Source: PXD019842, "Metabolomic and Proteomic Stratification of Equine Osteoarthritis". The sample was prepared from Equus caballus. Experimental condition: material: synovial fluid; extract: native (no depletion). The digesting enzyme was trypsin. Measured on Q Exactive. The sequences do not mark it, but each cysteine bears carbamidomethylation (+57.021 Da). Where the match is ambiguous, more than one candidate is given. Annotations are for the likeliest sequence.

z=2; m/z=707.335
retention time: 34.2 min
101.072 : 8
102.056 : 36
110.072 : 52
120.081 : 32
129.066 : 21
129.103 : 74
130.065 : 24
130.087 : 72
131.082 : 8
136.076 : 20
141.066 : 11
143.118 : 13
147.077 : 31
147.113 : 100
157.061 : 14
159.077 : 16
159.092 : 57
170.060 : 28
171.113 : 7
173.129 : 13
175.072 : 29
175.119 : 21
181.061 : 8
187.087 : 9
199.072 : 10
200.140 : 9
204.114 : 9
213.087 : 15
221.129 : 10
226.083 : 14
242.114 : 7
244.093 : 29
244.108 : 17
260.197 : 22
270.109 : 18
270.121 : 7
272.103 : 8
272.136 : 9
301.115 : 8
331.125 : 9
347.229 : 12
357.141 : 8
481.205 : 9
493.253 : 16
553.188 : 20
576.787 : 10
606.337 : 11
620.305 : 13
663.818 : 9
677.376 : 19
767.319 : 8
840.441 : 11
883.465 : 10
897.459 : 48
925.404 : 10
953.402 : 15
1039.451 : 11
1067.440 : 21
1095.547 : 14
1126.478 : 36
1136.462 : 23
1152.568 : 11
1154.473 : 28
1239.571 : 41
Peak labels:
147.113	y1 +K
260.197	y2 +L
347.229	y3 +S
1095.547	y9
1152.568	y10 +G
576.787	y10^2
620.305	y11^2 +S
663.818	y12^2 +S
175.072	b2 +SS
553.188	b6
767.319	b8 +LT
953.402	b9 +W
1067.440	b10 +N
1154.473	b11 +S
129.103	y1-H2O
130.087	y1-NH3
157.061	b2-H2O
244.093	b3-H2O
301.115	b4-H2O
1136.462	b11-H2O
147.077	a2
925.404	a9
1039.451	a10
1126.478	a11
242.114	internal-SGP
159.092	immonium W
Peptide call: SSSGPDLTWNSLK with a sodium ion in place of a proton (+21.982 Da) (unlocalised) [highly likely, 90%]
Source protein: Transferrin (Q9TQW8) | Protein positions: 9-21 | Protein's organism: Equus caballus